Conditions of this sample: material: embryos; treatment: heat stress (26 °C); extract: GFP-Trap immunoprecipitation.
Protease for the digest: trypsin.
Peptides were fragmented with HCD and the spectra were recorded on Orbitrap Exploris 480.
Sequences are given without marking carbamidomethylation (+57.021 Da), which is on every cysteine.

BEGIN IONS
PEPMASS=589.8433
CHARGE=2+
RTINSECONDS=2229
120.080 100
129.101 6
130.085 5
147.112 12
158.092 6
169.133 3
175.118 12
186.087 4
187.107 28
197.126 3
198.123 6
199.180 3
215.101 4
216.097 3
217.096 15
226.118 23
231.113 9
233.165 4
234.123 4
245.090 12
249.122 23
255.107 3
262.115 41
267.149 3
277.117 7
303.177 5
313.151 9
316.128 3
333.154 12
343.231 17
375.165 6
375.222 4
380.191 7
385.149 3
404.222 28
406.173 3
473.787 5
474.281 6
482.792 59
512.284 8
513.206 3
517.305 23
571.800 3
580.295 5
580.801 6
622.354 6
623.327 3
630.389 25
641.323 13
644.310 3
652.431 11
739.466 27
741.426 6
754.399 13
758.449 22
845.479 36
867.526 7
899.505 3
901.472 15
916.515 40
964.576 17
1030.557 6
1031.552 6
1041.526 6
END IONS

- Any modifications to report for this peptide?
  No.

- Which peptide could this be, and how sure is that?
  DVPQSPVLPVK (99%)

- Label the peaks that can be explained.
  m/z 482.792: y9++
m/z 187.107: a2
m/z 739.466: y7
m/z 964.576: y9
m/z 343.231: y3
m/z 147.112: y1
m/z 652.431: y6
m/z 313.151: internal PQS
m/z 867.526: y8
m/z 129.101: y1-H2O
m/z 474.281: y9-NH3++
m/z 622.354: internal PQSPVL
m/z 130.085: y1-NH3
m/z 473.787: y9-H2O++
m/z 215.101: b2

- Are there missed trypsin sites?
  Missed cleavages: none.